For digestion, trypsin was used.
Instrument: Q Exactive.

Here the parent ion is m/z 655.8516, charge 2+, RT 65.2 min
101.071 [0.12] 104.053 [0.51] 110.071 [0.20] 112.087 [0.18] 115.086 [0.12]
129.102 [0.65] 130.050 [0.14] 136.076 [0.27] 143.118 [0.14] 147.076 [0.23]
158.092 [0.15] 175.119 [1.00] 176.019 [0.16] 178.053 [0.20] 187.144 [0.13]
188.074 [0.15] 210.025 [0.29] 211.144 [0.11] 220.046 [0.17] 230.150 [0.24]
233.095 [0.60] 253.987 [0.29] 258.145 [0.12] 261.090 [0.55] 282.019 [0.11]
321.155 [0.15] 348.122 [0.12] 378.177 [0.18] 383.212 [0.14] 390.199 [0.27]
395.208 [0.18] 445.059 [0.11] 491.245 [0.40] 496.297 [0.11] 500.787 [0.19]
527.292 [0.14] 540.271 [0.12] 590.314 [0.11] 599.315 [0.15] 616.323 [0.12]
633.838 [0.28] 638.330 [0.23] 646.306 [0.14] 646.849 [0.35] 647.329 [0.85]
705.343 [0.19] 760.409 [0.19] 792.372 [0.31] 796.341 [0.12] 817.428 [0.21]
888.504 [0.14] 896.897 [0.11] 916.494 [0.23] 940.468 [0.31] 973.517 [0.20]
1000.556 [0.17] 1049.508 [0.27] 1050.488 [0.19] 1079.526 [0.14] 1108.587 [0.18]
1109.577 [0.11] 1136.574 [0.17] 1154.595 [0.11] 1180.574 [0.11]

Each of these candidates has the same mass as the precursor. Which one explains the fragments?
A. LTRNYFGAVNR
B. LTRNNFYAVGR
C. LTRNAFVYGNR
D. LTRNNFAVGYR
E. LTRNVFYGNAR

D - LTRNNFAVGYR. Tally of matched b and y ions: 4 for A, 4 for B, 4 for C, 8 for D and 4 for E.

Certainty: 0.99
Fragment assignments: 112.09: Imm-R-NH3, 136.08: Imm-Y, 158.09: y(1)-NH3, 175.12: y(1), 187.14: a(2), 321.16: y(2)-NH3, 378.18: y(3)-NH3, 395.21: y(3), 540.27: y(9)-NH3²⁺, 590.31: y(10)-H2O²⁺, 599.32: b(5), 646.85: precursor-H2O²⁺, 647.33: precursor-NH3²⁺, 817.43: b(7), 888.50: a(8), 916.49: b(8), 940.47: y(8), 973.52: b(9), 1079.53: y(9)-NH3, 1108.59: a(10), 1136.57: b(10), 1180.57: y(10)-NH3
Apparently also in the isolation window: MESGLSDVTKDQ [z=2] - 147.08: y(1), 261.09: b(2), 348.12: b(3), 390.20: y(3), 491.25: y(4), 705.34: y(6), 792.37: y(7), 1049.51: y(10)